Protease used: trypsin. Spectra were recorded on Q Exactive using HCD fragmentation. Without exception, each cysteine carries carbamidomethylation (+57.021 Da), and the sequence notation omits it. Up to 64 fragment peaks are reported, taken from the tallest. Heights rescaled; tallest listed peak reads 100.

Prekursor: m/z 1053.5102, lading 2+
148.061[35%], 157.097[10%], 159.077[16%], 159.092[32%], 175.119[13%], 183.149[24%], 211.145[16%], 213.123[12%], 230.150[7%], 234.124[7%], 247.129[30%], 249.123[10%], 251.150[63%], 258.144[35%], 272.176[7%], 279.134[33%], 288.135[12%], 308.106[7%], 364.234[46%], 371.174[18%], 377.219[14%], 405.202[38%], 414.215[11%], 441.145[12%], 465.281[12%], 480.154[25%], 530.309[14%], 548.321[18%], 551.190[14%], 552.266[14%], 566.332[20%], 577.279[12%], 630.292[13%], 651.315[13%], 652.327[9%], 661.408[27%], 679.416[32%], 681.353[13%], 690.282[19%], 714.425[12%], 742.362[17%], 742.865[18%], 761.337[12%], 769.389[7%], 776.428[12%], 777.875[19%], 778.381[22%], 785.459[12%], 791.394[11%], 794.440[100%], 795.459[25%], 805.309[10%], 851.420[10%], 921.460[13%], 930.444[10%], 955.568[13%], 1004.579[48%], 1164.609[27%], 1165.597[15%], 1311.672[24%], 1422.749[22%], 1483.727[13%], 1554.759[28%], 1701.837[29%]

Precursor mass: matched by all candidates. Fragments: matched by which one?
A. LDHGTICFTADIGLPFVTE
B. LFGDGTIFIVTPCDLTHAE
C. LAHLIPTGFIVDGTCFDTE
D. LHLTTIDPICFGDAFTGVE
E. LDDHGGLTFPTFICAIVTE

D, which is LHLTTIDPICFGDAFTGVE. Tally of matched b and y ions: 1 for A, 3 for B, 1 for C, 19 for D and 2 for E.

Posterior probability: 0.99
Matched peaks: b7 at 794.440, b2 at 251.150, b9 at 1004.579, b3 at 364.234, y4 at 405.202, y1 at 148.061, int. TGV at 258.144, b6 at 679.416, y2 at 247.129, b15 at 1701.837, b14 at 1554.759, b10 at 1164.609, b6-H2O at 661.408, int. CFGD at 480.154, int. PI-CO at 183.149, b11 at 1311.672, b5 at 566.332, b13++ isotope at 742.865, int. PIC at 371.174, b5-H2O at 548.321, b13++ at 742.362, int. TG at 159.077, int. PI at 211.145, y5 at 552.266, b13 at 1483.727, b4 at 465.281, b7-H2O at 776.428, int. GV at 157.097, b17++ at 930.444, b15++ at 851.420, int. FT at 249.123, int. CF at 308.106